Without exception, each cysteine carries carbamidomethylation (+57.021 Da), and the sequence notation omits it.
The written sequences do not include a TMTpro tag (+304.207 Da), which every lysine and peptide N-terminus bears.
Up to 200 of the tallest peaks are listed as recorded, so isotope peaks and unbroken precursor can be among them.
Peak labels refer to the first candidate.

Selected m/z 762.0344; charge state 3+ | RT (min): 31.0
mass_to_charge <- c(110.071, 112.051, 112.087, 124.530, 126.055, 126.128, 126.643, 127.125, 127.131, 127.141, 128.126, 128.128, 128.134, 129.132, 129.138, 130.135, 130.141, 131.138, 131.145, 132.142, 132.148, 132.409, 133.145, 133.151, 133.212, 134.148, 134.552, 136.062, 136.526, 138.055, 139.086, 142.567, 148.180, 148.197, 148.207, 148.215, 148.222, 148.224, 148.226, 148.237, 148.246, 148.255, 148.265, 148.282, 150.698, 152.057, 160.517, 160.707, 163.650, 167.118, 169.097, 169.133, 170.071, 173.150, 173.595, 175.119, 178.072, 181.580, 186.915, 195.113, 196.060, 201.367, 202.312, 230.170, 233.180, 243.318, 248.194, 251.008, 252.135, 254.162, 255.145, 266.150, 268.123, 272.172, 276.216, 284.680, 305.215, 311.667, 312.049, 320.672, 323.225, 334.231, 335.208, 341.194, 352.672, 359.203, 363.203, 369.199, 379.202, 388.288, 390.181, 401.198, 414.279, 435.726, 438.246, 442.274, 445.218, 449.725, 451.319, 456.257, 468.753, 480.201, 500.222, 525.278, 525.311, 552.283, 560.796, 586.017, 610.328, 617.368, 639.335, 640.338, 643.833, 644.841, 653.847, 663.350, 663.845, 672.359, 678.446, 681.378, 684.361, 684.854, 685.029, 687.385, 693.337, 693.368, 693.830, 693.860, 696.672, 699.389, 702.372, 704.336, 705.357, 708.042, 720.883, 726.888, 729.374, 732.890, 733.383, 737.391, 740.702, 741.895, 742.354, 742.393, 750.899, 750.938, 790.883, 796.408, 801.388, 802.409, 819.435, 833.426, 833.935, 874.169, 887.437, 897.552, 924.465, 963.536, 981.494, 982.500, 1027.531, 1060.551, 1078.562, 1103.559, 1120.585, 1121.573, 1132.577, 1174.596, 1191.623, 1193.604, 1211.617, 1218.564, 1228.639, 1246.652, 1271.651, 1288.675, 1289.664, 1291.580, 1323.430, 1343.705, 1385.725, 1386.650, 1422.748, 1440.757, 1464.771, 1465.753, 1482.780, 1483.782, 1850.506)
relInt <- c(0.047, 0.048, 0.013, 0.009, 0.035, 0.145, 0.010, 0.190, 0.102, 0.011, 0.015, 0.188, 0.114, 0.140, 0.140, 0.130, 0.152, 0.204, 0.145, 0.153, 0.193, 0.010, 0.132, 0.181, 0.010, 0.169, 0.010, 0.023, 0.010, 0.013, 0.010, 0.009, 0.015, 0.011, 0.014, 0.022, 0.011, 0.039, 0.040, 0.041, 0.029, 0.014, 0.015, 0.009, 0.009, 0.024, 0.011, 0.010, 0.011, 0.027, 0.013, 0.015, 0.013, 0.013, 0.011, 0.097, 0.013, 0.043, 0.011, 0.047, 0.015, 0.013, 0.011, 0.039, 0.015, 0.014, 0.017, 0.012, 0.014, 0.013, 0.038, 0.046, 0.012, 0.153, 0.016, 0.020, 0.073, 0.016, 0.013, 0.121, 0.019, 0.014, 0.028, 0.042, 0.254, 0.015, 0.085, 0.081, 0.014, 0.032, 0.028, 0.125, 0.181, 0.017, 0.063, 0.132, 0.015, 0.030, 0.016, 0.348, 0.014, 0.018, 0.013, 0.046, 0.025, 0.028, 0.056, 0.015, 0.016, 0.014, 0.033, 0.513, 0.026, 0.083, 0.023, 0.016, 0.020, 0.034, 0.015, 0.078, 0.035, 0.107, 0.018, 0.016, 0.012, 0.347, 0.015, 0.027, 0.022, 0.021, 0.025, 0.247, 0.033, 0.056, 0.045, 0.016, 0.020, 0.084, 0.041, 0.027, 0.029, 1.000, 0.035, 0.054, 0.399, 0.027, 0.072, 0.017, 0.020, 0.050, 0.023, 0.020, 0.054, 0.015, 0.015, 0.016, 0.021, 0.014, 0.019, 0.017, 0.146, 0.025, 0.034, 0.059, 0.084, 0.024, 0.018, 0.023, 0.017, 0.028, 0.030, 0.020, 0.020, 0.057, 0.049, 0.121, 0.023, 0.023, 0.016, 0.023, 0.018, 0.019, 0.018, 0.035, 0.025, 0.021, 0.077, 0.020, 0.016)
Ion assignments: 110.071: immonium H, 112.087: immonium R-NH3, 126.128: tag reporter, 127.125: tag reporter, 127.131: tag reporter, 128.126: tag reporter, 128.128: tag reporter, 128.134: tag reporter, 129.132: tag reporter, 129.138: tag reporter, 130.135: tag reporter, 130.141: tag reporter, 131.138: tag reporter, 131.145: tag reporter, 132.142: tag reporter, 132.148: tag reporter, 133.145: tag reporter, 133.151: tag reporter, 134.148: tag reporter, 167.118: internal-PP-CO, 169.097: internal-PA, 175.119: y1, 195.113: internal-PP, 254.162: y2-H2O, 255.145: y2-NH3, 266.150: internal-PPA, 272.172: y2, 305.215: tag ion, 341.194: y3-H2O, 352.672: b3²⁺, 359.203: y3, 363.203: internal-PPPA, 390.181: y6²⁺, 401.198: b4²⁺, 414.279: a1, 438.246: y4-H2O, 442.274: b1, 449.725: b5²⁺, 456.257: y4, 525.278: y5-H3PO4, 525.311: b2-CH4SO, 560.796: y10-H3PO4²⁺, 640.338: b3-CH4SO, 644.841: y12-H3PO4²⁺, 681.378: y6-H3PO4, 693.368: y13-H3PO4²⁺, 693.830: y12²⁺, 704.336: b3, 729.374: p-H3PO4³⁺, 737.391: b4-CH4SO, 740.702: p-CH4SO³⁺, 741.895: y14-H3PO4²⁺, 742.354: y13²⁺, 742.393: y14-H3PO4²⁺ isotope, 790.883: y14²⁺, 796.408: y7-H3PO4, 801.388: b4, 924.465: y8-H3PO4, 1120.585: y10-H3PO4, 1191.623: y11-H3PO4, 1218.564: y10, 1288.675: y12-H3PO4, 1385.725: y13-H3PO4, 1386.650: y12, 1482.780: y14-H3PO4, 1483.782: y14-H3PO4 isotope
Best candidate: HM[+15.9949]DPPPAPVQDRS[+79.9663]PSPR
ID confidence: moderate
Could also be: HM[+15.9949]DPPPAPVQDRSPS[+79.9663]PR - very low
The doubt is over which residue is modified.
Measured neutral mass: 2283.081 Da

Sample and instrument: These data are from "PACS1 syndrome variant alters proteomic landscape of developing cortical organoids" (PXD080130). The specimen is from Homo sapiens. Experimental condition: material: cortical organoids. Digestion of the proteins employed trypsin. Acquisition: HCD on Orbitrap Fusion Lumos.